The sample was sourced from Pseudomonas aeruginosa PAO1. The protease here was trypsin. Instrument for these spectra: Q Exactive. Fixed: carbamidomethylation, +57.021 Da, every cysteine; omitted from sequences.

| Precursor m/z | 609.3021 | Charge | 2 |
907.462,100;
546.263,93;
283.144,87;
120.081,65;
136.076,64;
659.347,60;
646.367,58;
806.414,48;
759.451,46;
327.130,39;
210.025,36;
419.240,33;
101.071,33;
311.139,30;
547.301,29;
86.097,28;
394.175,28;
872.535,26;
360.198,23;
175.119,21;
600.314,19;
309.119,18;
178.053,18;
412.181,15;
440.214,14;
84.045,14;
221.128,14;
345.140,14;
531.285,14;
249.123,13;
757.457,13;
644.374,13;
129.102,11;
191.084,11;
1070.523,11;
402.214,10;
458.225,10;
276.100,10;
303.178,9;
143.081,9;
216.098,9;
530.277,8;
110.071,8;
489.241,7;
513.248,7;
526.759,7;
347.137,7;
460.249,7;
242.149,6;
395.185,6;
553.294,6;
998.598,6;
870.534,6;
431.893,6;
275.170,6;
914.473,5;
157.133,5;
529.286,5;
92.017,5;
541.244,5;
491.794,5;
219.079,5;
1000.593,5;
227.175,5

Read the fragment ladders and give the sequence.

Converting the precursor at m/z 609.3021 (2+) to neutral mass gives 1216.590 Da.

The y ions, taken from the C-terminus, build up from water plus a proton (19.018):
y1 175.119: +156.101 = R
y 303.178: +128.059 = tentatively Q, or A + G, order unknown
y 360.198: +57.020 = G
y 489.241: +129.043 = E
y 546.263: +57.022 = G
y 659.347: +113.084 = L/I
y 806.414: +147.067 = F
y 907.462: +101.048 = T
y 1070.523: +163.061 = Y
Last y ion to MH+: 147.07 = F

What the steps support is FYTFLGEG(128.059 Da)R; they leave the rest open. L stands for leucine or isoleucine, which have the same mass.

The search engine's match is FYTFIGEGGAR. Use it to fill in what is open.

- GA: calculated 128.059, observed 128.059
Its calculated mass is 1216.588 Da, and the precursor gives 1216.590.

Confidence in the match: very high, 99%
Peak assignments:
ion	m/z
y1	175.12
y3	303.18
y4	360.20
y5	489.24
y6	546.26
y7	659.35
y8	806.41
y9	907.46
y10	1070.52
b2	311.14
y10-H2O++	526.76
b3-H2O	394.18
b4-H2O	541.24
a2	283.14
int TF-CO	221.13
int TF	249.12
Imm-E-H2O	84.05
Imm-L/I	86.10
Imm-F	120.08
Imm-Y	136.08